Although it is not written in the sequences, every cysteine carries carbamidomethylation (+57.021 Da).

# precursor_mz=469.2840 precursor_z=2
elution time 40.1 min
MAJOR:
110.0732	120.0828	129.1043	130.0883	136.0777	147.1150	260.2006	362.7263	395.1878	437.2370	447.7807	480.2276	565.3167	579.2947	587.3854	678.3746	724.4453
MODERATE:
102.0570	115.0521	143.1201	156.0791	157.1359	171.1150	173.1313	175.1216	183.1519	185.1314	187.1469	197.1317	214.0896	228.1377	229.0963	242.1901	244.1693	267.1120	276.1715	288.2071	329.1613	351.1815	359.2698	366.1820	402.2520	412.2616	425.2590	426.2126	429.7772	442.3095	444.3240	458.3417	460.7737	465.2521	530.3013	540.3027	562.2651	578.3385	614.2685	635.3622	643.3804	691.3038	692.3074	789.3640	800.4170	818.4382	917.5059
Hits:
  [Carbamyl]-AVHEVVLK: strong, 90%
Modifications: carbamylation on the N-terminus | Theoretical neutral mass: 936.5393 Da | Precursor mass error: +15.1 ppm | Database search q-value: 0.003 | Measured neutral mass: 936.553 Da | Order not fixed by the main ion series: none
Ion assignments: 147.1150 is y1, 260.2006 is y2, 359.2698 is y3, 458.3417 is y4, 587.3854 is y5, 724.4453 is y6, 362.7263 is y6²⁺, 412.2616 is y7²⁺, 115.0521 is b1, 351.1815 is b3, 480.2276 is b4, 579.2947 is b5, 129.1043 is y1-H2O, 130.0883 is y1-NH3, 242.1901 is y2-H2O, 460.7737 is prec-NH3²⁺, 267.1120 is int HE, 366.1820 is int VHE, 465.2521 is int VHEV, 102.0570 is immonium E, 110.0732 is immonium H

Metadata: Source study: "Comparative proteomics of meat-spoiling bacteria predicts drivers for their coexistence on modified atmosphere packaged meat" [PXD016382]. Experimental condition: material: bacterial cells; medium: meat simulation medium; time: exponential growth phase. Proteolysis was carried out with trypsin. The measurements used Q Exactive HF-X as the mass spectrometer and HCD for fragmentation.